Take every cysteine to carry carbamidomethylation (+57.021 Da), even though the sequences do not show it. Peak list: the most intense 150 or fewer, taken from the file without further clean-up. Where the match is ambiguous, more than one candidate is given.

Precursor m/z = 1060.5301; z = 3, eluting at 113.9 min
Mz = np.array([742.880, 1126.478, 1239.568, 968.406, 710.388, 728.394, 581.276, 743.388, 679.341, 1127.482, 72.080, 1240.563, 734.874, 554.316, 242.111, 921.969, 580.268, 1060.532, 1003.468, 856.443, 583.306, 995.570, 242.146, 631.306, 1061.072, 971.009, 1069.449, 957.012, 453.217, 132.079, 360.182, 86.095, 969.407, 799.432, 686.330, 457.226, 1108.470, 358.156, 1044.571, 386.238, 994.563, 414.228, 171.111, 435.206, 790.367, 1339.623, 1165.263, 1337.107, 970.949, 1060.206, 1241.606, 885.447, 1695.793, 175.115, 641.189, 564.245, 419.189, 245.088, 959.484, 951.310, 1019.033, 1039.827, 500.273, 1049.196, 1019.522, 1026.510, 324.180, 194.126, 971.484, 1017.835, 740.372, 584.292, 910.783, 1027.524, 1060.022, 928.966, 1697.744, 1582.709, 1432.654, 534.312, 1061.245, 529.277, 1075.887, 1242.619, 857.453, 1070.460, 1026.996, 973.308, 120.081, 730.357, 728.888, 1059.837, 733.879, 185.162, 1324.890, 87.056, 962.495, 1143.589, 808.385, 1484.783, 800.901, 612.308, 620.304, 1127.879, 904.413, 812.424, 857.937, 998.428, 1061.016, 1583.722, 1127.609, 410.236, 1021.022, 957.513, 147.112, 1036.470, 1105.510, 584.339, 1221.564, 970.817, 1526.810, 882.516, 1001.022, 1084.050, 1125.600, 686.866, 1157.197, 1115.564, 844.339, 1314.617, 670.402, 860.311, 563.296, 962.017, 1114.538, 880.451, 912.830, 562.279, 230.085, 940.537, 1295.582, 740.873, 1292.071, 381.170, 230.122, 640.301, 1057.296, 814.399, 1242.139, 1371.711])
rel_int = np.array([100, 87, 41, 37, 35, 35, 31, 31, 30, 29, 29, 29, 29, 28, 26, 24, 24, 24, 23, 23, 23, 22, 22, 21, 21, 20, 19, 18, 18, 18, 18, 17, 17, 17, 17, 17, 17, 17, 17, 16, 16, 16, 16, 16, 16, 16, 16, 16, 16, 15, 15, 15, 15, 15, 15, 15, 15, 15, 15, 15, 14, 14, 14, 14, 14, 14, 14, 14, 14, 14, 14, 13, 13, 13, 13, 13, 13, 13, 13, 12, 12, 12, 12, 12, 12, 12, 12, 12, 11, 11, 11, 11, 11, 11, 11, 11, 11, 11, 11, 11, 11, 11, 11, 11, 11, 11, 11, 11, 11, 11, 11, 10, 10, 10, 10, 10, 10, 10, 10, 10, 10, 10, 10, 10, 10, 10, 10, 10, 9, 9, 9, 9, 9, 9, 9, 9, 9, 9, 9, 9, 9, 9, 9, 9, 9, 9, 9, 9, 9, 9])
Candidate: VAAATGGTVQTSVNNIIDEVLGTCEVFEER
Confidence: confident, 99%
Molecular formula: C134H219N37O50S
Calculated monoisotopic mass: 3178.5452 Da
Error: +7.3 ppm
Explained intensity: 32%
Cleavages seen: 16 of 29
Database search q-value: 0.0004
Residues the ladder does not order: V1-A2, A4-T5, G6-V9, T11-V13, N14-I16, D18-V20, F27-E29
Fragment ions: imm(V) at 72.080, imm(L/I) at 86.095, imm(N) at 87.056, imm(F) at 120.081, b2+ at 171.111, y1+ at 175.115, b3+ at 242.146, internal IDE at 358.156, a5+ at 386.238, b5+ at 414.228, internal IDEV at 457.226, y4+ at 580.268, y5+ at 679.341, b9-H2O+ at 710.388, b9+ at 728.394, y6-H2O+ at 790.367, y6+ at 808.385, b10+ at 856.443, b10+ isotope at 857.453, y7+ at 968.406, y7+ isotope at 969.407, b12-H2O+ at 1026.510, y8+ at 1069.449, y8+ isotope at 1070.460, y9-H2O+ at 1108.470, b13-H2O+ at 1125.600, y9+ at 1126.478, y9+ isotope at 1127.482, b13+ at 1143.589, y10-H2O+ at 1221.564, y10+ at 1239.568, y10+ isotope at 1240.563, b16+ at 1484.783, y13+ at 1582.709, y13+ isotope at 1583.722, y14+ at 1695.793

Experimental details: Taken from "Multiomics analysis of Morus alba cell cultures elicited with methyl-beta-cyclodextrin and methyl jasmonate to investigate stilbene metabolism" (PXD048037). Species of origin: Morus alba. The sample: material: suspension culture cells; extract: total protein, phenol extraction, tryptic digest; time: 24 h. Digestion protease: trypsin. Tandem mass spectra were obtained on 6550 iFunnel Q-TOF LC/MS by means of CID fragmentation.